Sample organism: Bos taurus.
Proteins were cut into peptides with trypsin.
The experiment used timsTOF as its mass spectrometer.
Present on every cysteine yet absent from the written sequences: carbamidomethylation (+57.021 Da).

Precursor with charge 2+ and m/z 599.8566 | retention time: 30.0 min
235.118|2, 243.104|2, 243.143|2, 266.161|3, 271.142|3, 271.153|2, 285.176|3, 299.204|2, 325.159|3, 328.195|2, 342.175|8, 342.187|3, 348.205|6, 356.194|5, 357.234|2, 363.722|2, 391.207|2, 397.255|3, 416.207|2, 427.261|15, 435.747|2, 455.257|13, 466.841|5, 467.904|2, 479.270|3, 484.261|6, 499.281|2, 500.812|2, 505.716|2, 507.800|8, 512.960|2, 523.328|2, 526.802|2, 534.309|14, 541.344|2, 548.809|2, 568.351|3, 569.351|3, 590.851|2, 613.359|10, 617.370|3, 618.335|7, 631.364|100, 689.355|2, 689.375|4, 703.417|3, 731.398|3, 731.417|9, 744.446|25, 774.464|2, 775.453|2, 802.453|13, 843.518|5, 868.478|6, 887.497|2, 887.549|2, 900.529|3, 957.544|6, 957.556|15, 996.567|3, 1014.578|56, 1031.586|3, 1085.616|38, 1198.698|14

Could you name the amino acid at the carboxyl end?
K, lysine.

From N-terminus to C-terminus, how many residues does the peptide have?
The peptide has 10 residues.

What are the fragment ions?
y(7) = 957.556, y(8) +G = 1014.578, y(8)²⁺ = 507.800, y(9) +A = 1085.616, b(5) = 499.281, b(9)²⁺ = 526.802, y(2)-H2O = 266.161, y(8)-H2O = 996.567, y(9)-H2O²⁺ = 534.309, parent-H2O²⁺ = 590.851, parent = 1198.698

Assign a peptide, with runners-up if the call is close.
LAGKELRFHK
Estimated confidence: confident, 98%
Also possible: -

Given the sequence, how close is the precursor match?
The error is +0.4 ppm relative to the theoretical m/z of 599.8564.